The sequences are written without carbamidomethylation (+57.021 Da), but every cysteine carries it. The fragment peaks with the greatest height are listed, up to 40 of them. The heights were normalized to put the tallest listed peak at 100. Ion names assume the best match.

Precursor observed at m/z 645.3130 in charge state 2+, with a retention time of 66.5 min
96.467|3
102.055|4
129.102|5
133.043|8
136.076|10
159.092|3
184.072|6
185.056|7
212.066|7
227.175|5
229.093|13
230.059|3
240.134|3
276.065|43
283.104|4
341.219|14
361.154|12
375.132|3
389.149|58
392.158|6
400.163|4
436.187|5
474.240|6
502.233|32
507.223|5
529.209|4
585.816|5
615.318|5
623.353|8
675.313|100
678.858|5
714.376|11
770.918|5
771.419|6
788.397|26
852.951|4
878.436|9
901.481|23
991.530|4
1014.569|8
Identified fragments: 436.187 = y_3, 507.223 = y_4, 675.313 = y_6, 788.397 = y_7, 901.481 = y_8, 1014.569 = y_9, 276.065 = b_2, 389.149 = b_3, 502.233 = b_4, 615.318 = b_5, 129.102 = y_1-H2O, 133.043 = a_1, 361.154 = a_3, 474.240 = a_4, 227.175 = internal IL, 240.134 = internal PAA, 400.163 = internal PAAC, 529.209 = internal PAACE, 102.055 = imm(E)
Candidates, best first:
* CDILIPAACEK [99%]
Modified residues: only the fixed ones
Backbone bonds with an ion: 6 of 10
Protein match: Glutamate dehydrogenase (WBGene00304687, A0A8R1V652)
Organism: Pristionchus pacificus
Precursor neutral mass: 1288.611 Da
Residues the ladder does not order: C1-D2, P6-A7, C9-K11

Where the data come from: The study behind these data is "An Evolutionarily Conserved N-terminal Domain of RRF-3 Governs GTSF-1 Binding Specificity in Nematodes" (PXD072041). The study covers Caenorhabditis briggsae and Pristionchus pacificus. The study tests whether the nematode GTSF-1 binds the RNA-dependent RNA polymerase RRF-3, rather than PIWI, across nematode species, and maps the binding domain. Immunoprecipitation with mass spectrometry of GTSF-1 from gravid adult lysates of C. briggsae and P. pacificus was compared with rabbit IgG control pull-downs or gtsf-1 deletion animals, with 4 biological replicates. The sample: material: whole animals (gravid adults); genotype: wild type; treatment: IgG control (rabbit IgG); time: adult; extract: immunoprecipitation. Protease used: trypsin. Spectra were recorded on Q Exactive Plus using HCD fragmentation.